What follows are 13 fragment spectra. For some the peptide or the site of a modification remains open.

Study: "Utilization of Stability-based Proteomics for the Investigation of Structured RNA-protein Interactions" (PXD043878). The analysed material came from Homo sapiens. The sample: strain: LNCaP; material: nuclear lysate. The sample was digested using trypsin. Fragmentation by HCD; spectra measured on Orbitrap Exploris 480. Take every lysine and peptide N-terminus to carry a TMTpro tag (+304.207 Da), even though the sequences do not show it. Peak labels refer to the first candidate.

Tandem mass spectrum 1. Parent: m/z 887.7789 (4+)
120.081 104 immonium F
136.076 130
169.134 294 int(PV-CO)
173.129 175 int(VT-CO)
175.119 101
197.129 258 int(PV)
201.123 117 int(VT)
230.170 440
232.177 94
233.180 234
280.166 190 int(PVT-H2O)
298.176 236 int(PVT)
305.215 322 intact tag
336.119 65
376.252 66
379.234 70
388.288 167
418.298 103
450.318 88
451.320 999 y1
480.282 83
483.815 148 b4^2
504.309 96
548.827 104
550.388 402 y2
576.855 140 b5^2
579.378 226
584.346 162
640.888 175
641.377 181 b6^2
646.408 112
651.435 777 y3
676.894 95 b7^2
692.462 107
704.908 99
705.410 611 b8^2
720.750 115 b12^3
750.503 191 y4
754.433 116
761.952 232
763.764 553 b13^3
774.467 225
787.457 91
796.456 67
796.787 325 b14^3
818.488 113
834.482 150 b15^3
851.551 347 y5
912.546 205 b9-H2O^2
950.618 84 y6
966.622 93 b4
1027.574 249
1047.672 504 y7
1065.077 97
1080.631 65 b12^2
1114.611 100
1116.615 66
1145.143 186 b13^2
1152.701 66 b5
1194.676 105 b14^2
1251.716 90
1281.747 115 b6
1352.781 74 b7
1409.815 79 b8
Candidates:
#1 SKAAWEAGKFGNEVIPVTVTVK: 99%

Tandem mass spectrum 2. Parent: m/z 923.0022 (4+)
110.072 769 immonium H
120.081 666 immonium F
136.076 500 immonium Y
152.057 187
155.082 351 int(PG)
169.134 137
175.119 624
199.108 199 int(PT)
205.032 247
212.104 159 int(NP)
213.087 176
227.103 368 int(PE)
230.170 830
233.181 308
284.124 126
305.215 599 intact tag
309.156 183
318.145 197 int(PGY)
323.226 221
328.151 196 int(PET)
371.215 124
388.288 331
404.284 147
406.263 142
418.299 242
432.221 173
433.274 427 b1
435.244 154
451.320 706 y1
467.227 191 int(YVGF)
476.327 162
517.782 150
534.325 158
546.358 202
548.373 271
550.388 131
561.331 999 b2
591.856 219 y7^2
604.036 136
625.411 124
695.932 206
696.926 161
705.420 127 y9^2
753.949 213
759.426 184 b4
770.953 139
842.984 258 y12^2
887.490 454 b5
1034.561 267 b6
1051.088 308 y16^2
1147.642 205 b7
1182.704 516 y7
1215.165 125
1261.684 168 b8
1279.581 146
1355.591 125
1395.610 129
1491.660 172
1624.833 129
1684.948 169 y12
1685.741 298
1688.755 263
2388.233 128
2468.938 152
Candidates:
#1 QQPTQFINPETPGYVGFANLPNQVHRK: 90%

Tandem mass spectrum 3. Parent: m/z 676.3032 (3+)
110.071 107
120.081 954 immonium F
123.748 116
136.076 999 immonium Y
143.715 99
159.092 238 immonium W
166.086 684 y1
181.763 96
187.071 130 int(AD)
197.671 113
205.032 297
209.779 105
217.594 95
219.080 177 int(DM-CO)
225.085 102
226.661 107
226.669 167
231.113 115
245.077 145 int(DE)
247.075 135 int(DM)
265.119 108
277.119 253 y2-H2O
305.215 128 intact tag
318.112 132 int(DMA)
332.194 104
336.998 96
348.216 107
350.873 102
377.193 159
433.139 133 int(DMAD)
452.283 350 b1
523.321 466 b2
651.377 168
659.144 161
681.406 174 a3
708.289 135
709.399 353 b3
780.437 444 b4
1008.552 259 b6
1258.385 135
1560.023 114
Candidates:
#1 FAWAIDMADEDYEF: 90%

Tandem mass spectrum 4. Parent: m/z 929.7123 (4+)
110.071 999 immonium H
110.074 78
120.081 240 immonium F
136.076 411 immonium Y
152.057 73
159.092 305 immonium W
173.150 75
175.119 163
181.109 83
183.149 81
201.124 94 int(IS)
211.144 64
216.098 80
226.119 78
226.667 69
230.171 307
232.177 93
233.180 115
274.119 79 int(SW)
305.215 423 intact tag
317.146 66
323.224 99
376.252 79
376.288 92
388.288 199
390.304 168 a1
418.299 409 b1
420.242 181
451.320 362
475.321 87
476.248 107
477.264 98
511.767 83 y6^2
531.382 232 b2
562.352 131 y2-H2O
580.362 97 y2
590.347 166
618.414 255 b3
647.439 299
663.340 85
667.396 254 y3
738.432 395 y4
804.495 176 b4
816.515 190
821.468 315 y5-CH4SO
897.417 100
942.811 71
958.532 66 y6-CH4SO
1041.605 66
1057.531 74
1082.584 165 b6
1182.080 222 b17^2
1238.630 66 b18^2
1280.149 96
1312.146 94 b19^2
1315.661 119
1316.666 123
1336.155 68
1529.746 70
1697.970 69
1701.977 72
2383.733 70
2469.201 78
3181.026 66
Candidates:
#1 LISWYDNEFGYSNRVVDLM[Oxidation]AHM[Oxidation]ASKE: 99%

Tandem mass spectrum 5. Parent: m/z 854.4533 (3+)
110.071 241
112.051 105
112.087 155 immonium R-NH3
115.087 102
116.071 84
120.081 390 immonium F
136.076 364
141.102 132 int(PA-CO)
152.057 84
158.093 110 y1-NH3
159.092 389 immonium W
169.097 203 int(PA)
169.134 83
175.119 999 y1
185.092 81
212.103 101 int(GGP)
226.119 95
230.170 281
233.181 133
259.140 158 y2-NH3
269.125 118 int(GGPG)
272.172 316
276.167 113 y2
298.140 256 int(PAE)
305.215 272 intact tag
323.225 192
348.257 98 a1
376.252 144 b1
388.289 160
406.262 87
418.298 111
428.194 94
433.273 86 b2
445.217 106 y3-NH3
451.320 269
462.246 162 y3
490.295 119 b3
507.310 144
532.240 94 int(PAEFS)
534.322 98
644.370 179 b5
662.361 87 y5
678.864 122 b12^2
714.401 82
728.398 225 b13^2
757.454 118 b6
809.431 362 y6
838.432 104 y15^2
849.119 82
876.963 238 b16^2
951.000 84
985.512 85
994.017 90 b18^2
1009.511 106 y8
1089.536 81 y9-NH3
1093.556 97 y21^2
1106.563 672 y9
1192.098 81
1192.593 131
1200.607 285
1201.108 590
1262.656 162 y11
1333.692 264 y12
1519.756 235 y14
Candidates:
#1 AGGPGLERGEAGVPAEFSIWTR: 99%

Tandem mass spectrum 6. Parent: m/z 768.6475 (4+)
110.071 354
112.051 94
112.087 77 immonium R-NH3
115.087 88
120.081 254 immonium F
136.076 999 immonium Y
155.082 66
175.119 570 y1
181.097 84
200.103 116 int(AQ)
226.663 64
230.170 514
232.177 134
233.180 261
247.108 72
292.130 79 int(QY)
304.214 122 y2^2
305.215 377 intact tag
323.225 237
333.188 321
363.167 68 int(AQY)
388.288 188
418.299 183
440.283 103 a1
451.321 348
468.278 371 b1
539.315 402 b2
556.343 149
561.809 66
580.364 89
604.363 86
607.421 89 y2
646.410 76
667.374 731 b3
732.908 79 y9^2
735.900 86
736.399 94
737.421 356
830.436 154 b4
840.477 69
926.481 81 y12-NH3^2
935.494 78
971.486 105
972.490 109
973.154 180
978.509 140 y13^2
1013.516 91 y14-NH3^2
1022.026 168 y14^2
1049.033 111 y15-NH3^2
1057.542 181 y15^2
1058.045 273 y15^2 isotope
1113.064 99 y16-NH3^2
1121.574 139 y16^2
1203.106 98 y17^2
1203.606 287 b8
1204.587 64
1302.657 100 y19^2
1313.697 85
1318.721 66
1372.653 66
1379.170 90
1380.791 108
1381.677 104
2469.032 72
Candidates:
#1 YAQYQASSFQESLREENEKR: 99%

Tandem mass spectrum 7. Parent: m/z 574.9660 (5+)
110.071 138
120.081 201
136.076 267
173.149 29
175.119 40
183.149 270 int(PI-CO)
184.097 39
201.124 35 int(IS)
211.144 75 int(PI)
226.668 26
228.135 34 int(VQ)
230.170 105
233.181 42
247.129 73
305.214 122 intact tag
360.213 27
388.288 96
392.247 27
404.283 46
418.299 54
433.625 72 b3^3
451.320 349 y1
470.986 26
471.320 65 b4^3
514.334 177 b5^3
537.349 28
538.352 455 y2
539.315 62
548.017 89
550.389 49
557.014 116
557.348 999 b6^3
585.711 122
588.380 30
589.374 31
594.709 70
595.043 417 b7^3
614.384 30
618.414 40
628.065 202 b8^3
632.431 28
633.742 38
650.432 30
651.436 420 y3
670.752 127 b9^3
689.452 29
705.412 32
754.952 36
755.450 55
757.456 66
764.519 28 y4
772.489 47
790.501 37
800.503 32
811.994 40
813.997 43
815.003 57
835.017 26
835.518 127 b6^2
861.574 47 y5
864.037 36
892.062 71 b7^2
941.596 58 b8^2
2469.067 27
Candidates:
#1 KKELEEIVQPIISK: 99%

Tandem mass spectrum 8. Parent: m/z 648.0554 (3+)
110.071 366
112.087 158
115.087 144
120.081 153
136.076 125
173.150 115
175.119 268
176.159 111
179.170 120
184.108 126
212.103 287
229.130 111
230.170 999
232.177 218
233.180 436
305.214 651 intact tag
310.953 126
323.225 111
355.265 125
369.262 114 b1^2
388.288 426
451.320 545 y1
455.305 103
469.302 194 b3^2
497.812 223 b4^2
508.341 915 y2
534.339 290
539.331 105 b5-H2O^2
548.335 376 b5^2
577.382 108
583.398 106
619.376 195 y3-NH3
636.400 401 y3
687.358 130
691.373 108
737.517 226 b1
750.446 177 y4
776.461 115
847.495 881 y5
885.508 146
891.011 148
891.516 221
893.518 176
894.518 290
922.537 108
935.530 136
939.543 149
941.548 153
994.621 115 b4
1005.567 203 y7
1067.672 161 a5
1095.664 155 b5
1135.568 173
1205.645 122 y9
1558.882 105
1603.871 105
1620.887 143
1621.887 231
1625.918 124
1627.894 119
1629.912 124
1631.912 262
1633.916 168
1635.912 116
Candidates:
#1 KAEGTPNQGK: 99%

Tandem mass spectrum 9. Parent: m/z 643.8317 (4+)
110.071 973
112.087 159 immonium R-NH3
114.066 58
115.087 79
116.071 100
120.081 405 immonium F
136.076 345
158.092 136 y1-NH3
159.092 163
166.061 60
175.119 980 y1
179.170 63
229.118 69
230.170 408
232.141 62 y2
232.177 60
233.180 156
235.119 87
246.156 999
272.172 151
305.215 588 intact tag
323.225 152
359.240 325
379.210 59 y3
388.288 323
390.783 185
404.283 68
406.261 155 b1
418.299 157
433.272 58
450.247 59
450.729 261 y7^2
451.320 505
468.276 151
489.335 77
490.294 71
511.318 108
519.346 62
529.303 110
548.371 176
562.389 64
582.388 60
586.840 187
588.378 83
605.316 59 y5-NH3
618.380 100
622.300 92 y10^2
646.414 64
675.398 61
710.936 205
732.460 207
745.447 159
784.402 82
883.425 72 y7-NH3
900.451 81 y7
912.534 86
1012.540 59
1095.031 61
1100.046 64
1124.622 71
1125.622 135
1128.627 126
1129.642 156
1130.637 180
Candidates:
#1 TM[Oxidation]TQKDVEDMFSRFGR: 90%

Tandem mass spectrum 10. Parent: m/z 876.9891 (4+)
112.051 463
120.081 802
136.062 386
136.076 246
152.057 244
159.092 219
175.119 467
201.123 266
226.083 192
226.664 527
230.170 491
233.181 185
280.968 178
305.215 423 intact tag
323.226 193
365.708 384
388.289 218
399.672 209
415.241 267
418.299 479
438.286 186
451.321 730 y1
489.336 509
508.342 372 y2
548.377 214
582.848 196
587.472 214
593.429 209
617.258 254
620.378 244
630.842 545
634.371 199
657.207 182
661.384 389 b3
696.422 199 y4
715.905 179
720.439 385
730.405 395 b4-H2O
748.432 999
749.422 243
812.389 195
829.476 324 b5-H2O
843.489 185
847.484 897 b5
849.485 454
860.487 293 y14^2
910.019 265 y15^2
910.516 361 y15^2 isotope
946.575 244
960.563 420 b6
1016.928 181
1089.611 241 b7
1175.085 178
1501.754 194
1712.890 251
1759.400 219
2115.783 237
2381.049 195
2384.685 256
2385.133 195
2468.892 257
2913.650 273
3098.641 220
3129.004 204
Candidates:
#1 DQLSVLENGVDIVVGTPGRLDDLVSTGK: 90%

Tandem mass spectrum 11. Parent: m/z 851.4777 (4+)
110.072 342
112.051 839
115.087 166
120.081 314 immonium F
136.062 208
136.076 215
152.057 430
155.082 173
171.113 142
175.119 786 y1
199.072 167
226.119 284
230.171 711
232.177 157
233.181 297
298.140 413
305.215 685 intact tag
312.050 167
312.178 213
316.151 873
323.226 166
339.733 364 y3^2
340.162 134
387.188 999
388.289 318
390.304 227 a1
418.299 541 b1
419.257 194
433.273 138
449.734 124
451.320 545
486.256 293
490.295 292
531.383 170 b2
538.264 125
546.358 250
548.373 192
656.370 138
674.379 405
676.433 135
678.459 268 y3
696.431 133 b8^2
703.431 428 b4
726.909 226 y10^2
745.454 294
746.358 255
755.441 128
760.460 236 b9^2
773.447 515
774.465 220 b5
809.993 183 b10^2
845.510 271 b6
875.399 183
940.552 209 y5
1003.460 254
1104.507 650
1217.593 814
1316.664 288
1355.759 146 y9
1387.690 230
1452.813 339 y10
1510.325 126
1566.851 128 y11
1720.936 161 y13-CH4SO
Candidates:
#1 LIGDAAKNQVAM[Oxidation]NPTNTVFDAKR: 99%

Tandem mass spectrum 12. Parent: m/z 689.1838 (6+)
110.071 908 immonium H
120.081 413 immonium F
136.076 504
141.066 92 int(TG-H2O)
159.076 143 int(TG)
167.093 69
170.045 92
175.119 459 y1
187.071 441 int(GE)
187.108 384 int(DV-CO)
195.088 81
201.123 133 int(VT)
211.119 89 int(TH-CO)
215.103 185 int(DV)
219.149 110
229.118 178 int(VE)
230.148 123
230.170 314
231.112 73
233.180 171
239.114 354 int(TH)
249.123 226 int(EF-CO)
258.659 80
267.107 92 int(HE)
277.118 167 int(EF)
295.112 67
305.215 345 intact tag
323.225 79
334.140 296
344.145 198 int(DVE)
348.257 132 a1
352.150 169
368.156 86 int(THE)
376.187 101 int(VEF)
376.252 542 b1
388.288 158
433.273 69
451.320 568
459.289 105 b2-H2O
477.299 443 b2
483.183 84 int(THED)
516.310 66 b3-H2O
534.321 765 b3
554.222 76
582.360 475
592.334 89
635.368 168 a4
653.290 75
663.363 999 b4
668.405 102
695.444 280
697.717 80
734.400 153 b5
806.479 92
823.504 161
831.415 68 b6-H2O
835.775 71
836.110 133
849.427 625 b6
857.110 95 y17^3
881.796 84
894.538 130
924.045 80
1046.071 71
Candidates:
#1 ATGEADVEFVTHEDAVAAMSKDKNNM[Oxidation]QHR: 55%
#2 ATGEADVEFVTHEDAVAAM[Oxidation]SKDKNNMQHR: 35%
The peaks do not settle the modification site.

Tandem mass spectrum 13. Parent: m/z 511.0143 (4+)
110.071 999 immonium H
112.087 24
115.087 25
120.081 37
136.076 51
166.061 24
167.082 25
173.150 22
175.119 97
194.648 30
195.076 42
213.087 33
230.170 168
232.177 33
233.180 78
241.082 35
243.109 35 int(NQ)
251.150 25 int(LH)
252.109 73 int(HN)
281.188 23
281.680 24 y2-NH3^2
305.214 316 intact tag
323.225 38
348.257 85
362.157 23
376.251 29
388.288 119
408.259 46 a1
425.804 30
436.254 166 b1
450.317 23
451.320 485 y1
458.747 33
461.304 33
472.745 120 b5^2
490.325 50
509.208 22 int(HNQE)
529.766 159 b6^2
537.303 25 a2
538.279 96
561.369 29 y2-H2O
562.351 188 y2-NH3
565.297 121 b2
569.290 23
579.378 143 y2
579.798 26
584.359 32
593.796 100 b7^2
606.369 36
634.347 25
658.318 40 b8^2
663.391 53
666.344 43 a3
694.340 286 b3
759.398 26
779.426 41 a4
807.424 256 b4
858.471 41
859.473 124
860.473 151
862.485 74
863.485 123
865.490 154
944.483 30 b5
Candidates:
#1 MEELHNQEM[Oxidation]QK: 99%